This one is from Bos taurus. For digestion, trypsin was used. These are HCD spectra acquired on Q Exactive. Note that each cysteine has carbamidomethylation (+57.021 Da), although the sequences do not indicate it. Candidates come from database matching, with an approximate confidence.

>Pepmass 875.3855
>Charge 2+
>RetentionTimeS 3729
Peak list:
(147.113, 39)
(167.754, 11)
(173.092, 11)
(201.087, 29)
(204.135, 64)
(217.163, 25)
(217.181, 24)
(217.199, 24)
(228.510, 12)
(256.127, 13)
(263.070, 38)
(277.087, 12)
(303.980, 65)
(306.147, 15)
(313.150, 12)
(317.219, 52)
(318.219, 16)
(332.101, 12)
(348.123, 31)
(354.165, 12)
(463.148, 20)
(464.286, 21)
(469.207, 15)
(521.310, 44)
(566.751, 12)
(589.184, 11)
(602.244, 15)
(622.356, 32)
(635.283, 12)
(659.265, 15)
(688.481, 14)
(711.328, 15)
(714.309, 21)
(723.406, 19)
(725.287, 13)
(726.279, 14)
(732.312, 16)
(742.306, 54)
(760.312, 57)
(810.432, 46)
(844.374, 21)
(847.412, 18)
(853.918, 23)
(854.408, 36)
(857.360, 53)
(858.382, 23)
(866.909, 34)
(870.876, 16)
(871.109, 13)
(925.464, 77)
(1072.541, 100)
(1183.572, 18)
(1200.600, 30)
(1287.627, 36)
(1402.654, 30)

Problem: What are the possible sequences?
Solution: AEM(ox)DSQFDSTTGFLGK 99%

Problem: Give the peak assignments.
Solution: 147.113 y_1+, 173.092 a_2+, 201.087 b_2+, 204.135 y_2+, 263.070 internal-M(ox)D, 277.087 internal-EM(ox), 306.147 internal-TGF, 317.219 y_3+, 348.123 b_3+, 463.148 b_4+, 464.286 y_4+, 521.310 y_5+, 622.356 y_6+, 723.406 y_7+, 810.432 y_8+, 925.464 y_9+, 1072.541 y_10+, 1183.572 y_11-NH3+, 1200.600 y_11+, 1287.627 y_12+, 1402.654 y_13+

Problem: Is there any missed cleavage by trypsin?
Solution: No missed cleavages.

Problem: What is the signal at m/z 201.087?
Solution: The m/z 201.087 peak is b_2+, meaning the first 2 residues (AE), charge 1+.

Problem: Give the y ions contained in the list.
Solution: y1, y2, y3, y4, y5, y6, y7, y8, y9, y10, y11, y12 and y13.

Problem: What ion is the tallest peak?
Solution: m/z 1072.541 is due to y_10+, that is, the last 10 residues (FDSTTGFLGK), charge 1+.